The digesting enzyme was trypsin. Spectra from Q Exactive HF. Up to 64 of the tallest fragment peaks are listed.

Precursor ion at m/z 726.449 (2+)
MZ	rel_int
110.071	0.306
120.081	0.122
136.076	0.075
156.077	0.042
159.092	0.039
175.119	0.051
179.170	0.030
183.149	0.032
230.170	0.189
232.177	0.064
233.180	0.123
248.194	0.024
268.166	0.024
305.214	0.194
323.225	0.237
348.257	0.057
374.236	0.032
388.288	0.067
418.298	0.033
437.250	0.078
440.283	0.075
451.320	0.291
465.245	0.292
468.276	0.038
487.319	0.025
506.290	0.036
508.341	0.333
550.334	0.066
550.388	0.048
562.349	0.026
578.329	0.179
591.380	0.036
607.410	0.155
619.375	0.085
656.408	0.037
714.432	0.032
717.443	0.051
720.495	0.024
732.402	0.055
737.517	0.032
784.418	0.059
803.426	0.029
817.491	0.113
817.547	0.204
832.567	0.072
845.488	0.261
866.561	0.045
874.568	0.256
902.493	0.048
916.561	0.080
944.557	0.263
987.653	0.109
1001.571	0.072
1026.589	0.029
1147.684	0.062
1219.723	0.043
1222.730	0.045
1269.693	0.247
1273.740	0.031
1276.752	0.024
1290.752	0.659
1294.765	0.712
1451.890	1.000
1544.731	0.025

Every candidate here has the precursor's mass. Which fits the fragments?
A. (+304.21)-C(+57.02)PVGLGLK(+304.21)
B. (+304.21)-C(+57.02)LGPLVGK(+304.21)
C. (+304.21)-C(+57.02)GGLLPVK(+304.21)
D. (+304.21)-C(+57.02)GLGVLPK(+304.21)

Candidate B, (+304.21)-C(+57.02)LGPLVGK(+304.21). Number of matched b and y ions: 4 for A, 13 for B, 6 for C and 5 for D.

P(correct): 99%
Labelled peaks:
precursor 1451.890
y2 508.341
b1 465.245
y1 451.320
b6 944.557
b5 845.488
y6 874.568
y5 817.547
tag ion 305.214
b2 578.329
y3 607.410
a5 817.491
y7 987.653
a6 916.561
a1 437.250
b7 1001.571
a2 550.334
b4 732.402
precursor-H2O(2+) 717.443
int LGP 268.166
y4 720.495